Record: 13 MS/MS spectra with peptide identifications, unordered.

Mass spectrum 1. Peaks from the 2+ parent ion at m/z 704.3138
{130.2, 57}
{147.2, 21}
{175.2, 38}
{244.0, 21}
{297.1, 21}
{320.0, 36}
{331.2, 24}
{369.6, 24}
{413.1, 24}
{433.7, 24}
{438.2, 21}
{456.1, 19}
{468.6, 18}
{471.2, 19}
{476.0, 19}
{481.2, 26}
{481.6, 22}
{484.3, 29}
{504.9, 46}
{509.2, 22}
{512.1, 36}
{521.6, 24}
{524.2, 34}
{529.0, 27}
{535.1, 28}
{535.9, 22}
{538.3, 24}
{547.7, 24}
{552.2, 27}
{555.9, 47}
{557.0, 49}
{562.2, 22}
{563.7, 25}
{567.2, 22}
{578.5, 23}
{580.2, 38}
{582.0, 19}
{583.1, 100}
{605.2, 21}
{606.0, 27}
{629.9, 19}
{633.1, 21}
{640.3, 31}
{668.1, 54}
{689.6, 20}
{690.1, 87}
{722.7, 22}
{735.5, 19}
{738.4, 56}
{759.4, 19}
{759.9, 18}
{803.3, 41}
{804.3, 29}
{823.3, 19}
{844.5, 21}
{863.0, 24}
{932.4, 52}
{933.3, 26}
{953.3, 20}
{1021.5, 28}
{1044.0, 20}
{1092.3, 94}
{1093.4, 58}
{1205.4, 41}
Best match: TTIC(cam)EYQSSYR
Estimated probability: 90%
Modifications: carbamidomethylation on C4; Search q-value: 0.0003
Peaks accounted for:
y8 1092.3
y8 M+1 1093.4
y7 932.4
y6 803.3
y9 1205.4
y1 175.2
y4 512.1
y5 640.3
y7 M+1 933.3
b5 605.2
b4 476.0

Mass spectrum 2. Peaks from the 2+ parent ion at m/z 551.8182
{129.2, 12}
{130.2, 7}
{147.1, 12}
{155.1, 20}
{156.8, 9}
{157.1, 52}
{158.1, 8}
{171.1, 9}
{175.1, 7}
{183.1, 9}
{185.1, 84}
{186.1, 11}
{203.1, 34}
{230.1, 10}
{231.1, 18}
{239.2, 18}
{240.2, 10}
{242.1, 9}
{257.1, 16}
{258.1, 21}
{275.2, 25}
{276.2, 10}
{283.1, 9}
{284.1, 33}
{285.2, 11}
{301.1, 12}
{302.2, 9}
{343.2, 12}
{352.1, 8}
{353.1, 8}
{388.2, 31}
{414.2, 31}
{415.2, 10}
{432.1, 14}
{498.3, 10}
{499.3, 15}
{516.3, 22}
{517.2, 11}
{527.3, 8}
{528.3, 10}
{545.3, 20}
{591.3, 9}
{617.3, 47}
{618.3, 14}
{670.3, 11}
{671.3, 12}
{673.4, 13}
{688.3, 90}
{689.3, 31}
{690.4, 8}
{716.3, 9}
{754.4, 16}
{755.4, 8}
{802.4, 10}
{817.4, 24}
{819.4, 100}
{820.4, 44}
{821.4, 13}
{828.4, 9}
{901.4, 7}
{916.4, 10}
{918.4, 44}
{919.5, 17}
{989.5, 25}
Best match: LAVMATQLQK
Estimated probability: 99%
Modifications: none; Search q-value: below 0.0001
Peaks accounted for:
y7 819.4
y6 688.3
b2 185.1
a2 157.1
y5 617.3
y8 918.4
y7 M+1 820.4
b3 284.1
y3 388.2
y6 M+1 689.3
y2 275.2
y9 989.5
y4 516.3
y2-NH3 258.1
y8 M+1 919.5
y2-H2O 257.1
y4-NH3 499.3
y5 M+1 618.3
y1 147.1
y6-H2O 670.3
y7-NH3 802.4
b4 415.2
y4-H2O 498.3
b8 828.4
y8-NH3 901.4

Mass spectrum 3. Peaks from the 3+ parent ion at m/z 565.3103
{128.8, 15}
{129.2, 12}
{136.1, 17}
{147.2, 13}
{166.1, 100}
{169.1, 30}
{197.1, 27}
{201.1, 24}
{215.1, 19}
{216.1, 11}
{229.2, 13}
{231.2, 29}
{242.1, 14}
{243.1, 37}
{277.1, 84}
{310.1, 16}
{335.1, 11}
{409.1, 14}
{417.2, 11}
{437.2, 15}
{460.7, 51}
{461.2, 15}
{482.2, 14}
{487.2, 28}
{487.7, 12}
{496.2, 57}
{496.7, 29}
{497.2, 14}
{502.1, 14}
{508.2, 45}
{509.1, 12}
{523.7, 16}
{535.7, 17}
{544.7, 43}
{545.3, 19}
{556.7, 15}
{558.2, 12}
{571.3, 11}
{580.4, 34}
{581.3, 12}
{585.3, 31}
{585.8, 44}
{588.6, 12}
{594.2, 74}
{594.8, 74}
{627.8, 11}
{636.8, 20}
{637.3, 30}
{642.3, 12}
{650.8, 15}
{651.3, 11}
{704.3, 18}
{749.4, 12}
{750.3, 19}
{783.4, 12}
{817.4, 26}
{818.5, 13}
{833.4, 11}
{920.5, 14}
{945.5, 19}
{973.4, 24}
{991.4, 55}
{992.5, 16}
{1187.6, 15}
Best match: ELLKPSDHAPVIVEF
Estimated probability: 99%
Modifications: none; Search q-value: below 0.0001
Peaks accounted for:
y1 166.1
b11++ 594.2
b9++ 496.2
b9 991.4
b8++ 460.7
b10++ 544.7
b2 243.1
b11-H2O++ 585.3
b9-H2O++ 487.2
a2 215.1
b9 M+1 992.5
b11 1187.6
b12++ 650.8
b8 920.5
b7 783.4

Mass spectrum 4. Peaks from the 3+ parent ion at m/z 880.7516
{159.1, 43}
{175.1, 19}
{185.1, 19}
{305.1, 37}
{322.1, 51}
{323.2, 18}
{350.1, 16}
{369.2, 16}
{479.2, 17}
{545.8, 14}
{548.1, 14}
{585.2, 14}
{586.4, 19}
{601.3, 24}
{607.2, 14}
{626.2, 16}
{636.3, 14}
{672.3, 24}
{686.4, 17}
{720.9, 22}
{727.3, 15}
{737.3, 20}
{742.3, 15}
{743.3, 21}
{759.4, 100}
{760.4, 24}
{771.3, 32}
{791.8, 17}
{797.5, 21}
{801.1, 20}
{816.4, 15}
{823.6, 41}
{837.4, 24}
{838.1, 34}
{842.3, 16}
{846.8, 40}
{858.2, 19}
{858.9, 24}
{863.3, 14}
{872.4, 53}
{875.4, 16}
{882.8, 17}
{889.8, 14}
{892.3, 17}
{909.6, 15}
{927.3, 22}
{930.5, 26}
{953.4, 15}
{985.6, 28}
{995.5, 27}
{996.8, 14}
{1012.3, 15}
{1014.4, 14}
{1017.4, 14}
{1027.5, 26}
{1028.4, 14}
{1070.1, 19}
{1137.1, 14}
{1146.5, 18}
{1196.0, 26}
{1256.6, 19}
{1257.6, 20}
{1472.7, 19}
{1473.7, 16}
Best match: WYEASVSSGHSESTM(ox)IISAVQQAR
Estimated probability: 99%
Modifications: oxidation on M15; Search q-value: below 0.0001
Peaks accounted for:
y7 759.4
y8 872.4
a2 322.1
imm W 159.1
y9 985.6
y5 601.3
y6 672.3
y7 M+1 760.4
y15++ 837.4
b20++ 1070.1
y1 175.1
y22++ 1146.5
b8-H2O 892.3
b3 479.2
b2 350.1
y17++ 909.6
y18++ 953.4
y22-H2O++ 1137.1

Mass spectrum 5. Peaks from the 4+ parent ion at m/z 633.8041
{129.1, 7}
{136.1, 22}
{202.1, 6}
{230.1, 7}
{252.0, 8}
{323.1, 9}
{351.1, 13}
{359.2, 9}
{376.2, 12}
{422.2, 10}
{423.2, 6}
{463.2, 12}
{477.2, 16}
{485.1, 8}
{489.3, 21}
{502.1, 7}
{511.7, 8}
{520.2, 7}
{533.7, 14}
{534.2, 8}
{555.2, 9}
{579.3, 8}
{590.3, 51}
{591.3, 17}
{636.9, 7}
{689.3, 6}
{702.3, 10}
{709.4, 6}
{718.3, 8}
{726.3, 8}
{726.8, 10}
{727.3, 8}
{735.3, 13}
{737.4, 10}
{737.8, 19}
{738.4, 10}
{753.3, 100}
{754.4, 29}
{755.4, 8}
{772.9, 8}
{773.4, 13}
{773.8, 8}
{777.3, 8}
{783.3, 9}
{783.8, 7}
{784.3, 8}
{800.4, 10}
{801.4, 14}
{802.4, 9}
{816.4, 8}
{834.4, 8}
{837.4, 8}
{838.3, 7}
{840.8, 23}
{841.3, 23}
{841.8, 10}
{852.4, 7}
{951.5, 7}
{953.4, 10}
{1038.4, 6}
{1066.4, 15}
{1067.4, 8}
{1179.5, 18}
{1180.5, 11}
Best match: LDGGKDDDHLIGGTGNDVYTINSR
Estimated probability: 99%
Modifications: none; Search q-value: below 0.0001
Peaks accounted for:
y6 753.3
y5 590.3
y6 M+1 754.4
b17++ 841.3
imm Y 136.1
y4 489.3
b11 or b23++ 1179.5
y5 M+1 591.3
b9++ 477.2
b10 1066.4
b10++ 533.7
b7++ 351.1
y6-H2O 735.3
y3 376.2
b15++ 726.8
b9 953.4
b16++ 783.3
y3-NH3 359.2
b10 M+1 1067.4
y7-H2O 834.4
b8 816.4
y7 852.4
a10 1038.4

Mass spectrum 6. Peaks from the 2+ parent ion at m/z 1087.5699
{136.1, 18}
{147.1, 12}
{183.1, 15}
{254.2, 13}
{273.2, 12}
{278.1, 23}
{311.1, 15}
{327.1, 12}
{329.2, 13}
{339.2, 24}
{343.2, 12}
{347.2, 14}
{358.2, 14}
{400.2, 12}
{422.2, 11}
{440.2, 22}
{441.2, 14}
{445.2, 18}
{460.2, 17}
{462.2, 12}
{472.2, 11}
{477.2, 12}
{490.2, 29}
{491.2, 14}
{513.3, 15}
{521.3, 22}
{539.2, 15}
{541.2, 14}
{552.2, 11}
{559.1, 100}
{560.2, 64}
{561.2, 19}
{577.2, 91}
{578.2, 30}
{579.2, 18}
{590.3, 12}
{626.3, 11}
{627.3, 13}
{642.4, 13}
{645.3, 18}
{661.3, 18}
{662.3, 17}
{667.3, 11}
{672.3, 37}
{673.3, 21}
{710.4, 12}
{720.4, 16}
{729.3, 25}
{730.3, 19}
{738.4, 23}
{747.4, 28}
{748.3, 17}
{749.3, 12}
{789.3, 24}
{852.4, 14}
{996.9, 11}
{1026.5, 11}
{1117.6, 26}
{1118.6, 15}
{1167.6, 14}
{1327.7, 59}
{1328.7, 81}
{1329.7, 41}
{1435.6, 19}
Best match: NTFVEVRGNTRNNLSEPVK
Estimated probability: 99%
Modifications: none; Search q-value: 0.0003
Peaks accounted for:
y5 559.1
y12 1328.7
y12 M+1 1329.7
y6 672.3
b4-NH3 445.2
y5-H2O 541.2
y3 343.2
b4 462.2
y1 147.1
y4 472.2

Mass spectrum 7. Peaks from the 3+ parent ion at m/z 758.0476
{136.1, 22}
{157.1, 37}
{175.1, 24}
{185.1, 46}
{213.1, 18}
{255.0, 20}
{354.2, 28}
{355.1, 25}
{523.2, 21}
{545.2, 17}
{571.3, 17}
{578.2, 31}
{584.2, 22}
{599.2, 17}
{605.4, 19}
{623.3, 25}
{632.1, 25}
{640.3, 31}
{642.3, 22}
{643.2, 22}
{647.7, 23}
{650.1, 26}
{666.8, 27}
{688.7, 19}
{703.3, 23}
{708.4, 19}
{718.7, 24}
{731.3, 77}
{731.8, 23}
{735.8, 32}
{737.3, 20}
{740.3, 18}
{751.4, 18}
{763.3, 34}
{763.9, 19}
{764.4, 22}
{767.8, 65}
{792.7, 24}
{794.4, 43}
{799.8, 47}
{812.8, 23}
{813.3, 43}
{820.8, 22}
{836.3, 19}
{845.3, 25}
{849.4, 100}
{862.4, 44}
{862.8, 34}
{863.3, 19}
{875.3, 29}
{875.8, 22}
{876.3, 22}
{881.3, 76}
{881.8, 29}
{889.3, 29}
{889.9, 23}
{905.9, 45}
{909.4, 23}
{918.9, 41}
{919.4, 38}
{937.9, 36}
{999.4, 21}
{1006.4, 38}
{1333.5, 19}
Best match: NASVIVYPGGGPDVFRPHSM(ox)R
Estimated probability: 90%
Modifications: oxidation on M20; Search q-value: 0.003
Peaks accounted for:
y1-H2O 157.1
y14++ 763.3
b4-H2O 354.2
y15++ 845.3
y1 175.1
b6 584.2
imm Y 136.1
y8++ 523.2
b3-H2O 255.0
b15++ 737.3
b13-H2O++ 605.4

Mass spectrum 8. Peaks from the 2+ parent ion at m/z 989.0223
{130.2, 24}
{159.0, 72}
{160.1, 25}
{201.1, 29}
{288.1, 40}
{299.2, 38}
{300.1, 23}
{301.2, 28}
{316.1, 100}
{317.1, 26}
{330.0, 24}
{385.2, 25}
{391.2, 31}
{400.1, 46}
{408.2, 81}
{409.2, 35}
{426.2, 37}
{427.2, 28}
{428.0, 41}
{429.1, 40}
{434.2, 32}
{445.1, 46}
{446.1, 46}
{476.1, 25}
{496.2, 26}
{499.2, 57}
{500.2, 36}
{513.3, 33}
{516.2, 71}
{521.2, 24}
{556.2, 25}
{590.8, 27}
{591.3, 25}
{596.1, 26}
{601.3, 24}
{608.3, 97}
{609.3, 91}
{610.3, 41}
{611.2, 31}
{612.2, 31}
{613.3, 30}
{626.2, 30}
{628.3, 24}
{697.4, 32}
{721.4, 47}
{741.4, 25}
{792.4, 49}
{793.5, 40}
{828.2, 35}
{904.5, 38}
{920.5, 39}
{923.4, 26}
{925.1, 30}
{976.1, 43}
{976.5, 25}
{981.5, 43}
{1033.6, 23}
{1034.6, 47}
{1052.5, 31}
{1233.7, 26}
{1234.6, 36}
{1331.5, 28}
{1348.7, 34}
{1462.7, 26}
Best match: WEEAIDSLLQAISLNFK
Estimated probability: 99%
Modifications: none; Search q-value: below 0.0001
Peaks accounted for:
b2 316.1
y5 608.3
y3 408.2
b4 516.2
y7 792.4
y6 721.4
b3 445.1
a2 288.1
y8 920.5
y12 1348.7
y11 1233.7
y5-NH3 591.3
a5 601.3
y4 521.2
y9 1033.6

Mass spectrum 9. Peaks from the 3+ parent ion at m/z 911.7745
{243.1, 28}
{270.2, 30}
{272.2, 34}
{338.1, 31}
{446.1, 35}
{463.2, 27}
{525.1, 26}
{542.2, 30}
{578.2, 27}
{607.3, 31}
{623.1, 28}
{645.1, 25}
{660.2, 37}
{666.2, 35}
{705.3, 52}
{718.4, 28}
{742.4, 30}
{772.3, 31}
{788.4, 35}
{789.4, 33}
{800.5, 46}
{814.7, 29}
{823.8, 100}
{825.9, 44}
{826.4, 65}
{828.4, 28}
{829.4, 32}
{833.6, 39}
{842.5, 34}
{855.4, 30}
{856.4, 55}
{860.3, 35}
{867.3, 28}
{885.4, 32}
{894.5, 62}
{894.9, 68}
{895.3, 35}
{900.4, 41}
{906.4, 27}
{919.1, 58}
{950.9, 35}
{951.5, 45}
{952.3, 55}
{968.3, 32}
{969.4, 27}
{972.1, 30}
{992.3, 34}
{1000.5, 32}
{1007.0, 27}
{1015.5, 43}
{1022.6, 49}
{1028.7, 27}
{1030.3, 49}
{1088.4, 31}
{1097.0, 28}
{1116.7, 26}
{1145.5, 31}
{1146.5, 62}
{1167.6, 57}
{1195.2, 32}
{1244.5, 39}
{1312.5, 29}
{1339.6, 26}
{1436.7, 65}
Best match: (pyro)-QSNDNYQLHTDRYDLLNLLC(cam)VR
Estimated probability: 90%
Modifications: cyclisation to pyroglutamate on the N-terminus and carbamidomethylation on C20; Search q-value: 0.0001
Peaks accounted for:
y14++ 894.9
y13++ 826.4
b6 705.3
y15++ 951.5
y16++ 1015.5
y5 660.2
y8 1000.5
b5 542.2
b14++ 867.3
y17++ 1097.0
b17-H2O++ 1028.7
b5-NH3 525.1

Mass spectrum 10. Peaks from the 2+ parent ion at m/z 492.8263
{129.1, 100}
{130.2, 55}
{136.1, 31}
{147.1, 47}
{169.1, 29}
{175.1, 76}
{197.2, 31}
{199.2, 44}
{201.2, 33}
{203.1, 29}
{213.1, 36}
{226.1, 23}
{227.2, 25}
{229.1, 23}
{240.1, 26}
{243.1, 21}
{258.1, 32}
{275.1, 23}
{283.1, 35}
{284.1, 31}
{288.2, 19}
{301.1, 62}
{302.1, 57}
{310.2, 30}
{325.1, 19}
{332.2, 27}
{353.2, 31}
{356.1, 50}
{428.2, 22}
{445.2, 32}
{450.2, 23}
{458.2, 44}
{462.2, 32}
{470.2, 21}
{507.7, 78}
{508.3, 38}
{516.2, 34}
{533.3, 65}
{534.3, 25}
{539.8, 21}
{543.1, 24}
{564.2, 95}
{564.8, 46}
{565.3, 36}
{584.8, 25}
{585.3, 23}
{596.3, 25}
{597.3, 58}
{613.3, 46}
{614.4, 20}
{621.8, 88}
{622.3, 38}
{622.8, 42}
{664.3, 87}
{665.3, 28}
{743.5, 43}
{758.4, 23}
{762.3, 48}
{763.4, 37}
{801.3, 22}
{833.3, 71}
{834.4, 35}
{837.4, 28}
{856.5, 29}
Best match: KLELLLQK
Estimated probability: 90%
Modifications: none; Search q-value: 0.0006
Peaks accounted for:
b5 597.3
y1 147.1
y6 743.5
b3-H2O 353.2
y7 856.5
y2 275.1

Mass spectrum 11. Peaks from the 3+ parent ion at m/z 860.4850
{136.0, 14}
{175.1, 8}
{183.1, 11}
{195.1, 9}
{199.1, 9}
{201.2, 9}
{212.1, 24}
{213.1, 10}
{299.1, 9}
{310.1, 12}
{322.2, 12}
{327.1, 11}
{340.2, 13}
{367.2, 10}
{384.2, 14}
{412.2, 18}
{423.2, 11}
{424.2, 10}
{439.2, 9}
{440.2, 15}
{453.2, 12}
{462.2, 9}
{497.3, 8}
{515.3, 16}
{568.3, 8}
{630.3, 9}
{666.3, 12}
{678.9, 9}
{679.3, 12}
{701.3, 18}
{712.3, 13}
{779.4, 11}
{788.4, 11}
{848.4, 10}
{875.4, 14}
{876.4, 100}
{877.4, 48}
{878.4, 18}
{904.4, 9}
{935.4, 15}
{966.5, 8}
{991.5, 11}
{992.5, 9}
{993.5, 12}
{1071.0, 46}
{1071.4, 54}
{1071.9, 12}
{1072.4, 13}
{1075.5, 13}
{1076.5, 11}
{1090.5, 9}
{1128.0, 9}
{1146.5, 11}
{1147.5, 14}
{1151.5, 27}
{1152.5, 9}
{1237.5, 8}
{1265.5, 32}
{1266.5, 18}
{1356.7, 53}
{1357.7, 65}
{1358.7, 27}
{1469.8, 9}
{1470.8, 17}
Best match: AGLGLLEGAQTVLPLASIYHLGMVR
Estimated probability: 99%
Modifications: none; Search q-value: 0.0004
Peaks accounted for:
y12 1356.7
b5 412.2
y17++ 935.4
y7 875.4
imm Y 136.0
a5 384.2
y9 1075.5
y6 712.3
y12+++ 453.2
y12++ 679.3
b11-H2O 993.5
y10 1146.5
y9 M+1 1076.5
b4 299.1
y13 1469.8
y4 462.2
y11++ 630.3
y1 175.1

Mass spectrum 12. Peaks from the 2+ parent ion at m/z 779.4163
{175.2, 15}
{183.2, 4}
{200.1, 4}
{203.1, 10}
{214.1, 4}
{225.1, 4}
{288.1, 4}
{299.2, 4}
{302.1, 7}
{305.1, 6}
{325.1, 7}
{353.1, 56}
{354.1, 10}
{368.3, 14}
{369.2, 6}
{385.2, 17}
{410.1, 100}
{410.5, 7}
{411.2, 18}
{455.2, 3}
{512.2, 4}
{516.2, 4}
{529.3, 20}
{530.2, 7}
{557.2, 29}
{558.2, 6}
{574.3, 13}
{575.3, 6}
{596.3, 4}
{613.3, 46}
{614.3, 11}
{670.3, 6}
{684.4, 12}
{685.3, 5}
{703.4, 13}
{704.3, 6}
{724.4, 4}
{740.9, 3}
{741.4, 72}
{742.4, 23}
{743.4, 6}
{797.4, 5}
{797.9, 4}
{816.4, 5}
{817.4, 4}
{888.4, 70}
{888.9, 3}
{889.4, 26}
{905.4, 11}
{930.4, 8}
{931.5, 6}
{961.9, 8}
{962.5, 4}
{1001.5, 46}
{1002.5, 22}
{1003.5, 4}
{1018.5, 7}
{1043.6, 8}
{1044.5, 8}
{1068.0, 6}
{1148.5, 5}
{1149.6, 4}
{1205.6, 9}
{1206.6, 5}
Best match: (pyro)-QLQGFLFGAPMPIR
Estimated probability: 99%
Modifications: cyclisation to pyroglutamate on the N-terminus; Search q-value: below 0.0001
Peaks accounted for:
b4 410.1
y7 741.4
y8 888.4
b3 353.1
y5 613.3
y9 1001.5
b5 557.2
y7 M+1 742.4
y9 M+1 1002.5
a5 529.3
y3 385.2
y1 175.2
y3-NH3 368.3
y6 684.4
y5 M+1 614.3
b3 M+1 354.1
y11 1205.6
a3 325.1
b6 670.3
b5 M+1 558.2
y11 M+1 1206.6
y10 1148.5
y6 M+1 685.3
b2 225.1
y5-NH3 596.3
y4 516.2
y10 M+1 1149.6
y7-NH3 724.4
y2 288.1

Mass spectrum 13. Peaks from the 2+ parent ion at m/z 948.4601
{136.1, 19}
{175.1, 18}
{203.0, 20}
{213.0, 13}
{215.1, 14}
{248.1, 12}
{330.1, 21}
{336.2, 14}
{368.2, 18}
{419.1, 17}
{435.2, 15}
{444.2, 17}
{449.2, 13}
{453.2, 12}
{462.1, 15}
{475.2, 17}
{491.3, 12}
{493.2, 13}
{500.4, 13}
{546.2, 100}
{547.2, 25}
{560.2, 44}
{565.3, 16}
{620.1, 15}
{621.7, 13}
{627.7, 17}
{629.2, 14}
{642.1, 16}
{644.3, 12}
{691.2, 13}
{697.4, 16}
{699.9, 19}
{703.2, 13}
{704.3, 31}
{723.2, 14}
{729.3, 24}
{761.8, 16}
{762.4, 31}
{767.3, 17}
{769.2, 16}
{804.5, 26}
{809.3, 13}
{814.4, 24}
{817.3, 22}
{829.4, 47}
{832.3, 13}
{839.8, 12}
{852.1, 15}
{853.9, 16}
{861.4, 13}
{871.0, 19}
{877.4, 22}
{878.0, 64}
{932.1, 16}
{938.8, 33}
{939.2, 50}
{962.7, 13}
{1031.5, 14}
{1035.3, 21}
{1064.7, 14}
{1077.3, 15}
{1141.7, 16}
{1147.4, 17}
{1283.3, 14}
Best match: APYSNFGAGVDISAPGGSTK
Estimated probability: 90%
Modifications: none; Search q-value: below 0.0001
Peaks accounted for:
y6 546.2
precursor-H2O++ 939.2
y8 704.3
y6 M+1 547.2
y9 817.3
imm Y 136.1
b4 419.1
y11 1031.5
y5 449.2
y2 248.1

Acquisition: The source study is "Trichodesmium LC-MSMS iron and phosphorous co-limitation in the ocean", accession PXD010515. The specimen is from Trichodesmium erythraeum IMS101. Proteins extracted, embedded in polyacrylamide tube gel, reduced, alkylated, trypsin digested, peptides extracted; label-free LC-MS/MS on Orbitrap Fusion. Sample conditions: strain: IMS101. Enzyme: trypsin. Instrument for these spectra: Orbitrap Fusion. Fragment m/z values are accurate only to about 0.5.